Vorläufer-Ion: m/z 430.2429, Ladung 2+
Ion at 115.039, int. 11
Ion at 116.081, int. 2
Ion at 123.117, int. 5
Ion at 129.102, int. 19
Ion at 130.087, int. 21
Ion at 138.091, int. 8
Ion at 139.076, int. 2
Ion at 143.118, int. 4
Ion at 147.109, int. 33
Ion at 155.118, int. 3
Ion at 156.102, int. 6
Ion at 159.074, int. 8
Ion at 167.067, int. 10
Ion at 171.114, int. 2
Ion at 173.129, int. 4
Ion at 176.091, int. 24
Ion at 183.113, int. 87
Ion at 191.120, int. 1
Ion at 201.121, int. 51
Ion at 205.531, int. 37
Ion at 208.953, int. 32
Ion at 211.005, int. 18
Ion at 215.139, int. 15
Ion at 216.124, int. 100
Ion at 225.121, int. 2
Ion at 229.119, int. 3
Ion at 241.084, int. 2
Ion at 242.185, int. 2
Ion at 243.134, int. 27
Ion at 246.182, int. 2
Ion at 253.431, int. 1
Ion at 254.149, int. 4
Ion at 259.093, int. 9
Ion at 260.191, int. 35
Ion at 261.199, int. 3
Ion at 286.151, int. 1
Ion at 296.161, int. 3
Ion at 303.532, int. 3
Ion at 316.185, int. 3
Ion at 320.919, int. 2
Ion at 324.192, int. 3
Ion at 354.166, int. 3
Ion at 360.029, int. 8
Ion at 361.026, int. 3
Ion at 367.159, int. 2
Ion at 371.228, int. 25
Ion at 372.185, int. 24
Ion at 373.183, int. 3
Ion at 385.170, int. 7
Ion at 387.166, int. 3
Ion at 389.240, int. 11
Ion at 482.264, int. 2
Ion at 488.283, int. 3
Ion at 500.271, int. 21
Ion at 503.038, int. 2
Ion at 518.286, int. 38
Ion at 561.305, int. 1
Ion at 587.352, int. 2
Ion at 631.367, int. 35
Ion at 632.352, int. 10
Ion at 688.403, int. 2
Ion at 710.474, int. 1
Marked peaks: -
Sequence: no reliable match
Observed mass: 858.471 Da

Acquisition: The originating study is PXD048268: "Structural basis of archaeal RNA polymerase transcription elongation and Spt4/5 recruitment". Species: Pyrococcus furiosus. Experimental condition: strain: HisOnly; material: His-tag affinity eluate from cell lysate; genotype: plasmid expressing 6xHis-tag only; treatment: pulldown bait: His-tag only (control); time: 12 hours growth; medium: half-strength SME with yeast extract, peptone, pyruvate; setting: 95 °C, anaerobic. Proteolytic enzyme: trypsin. For these measurements the instrument was Q Exactive HF.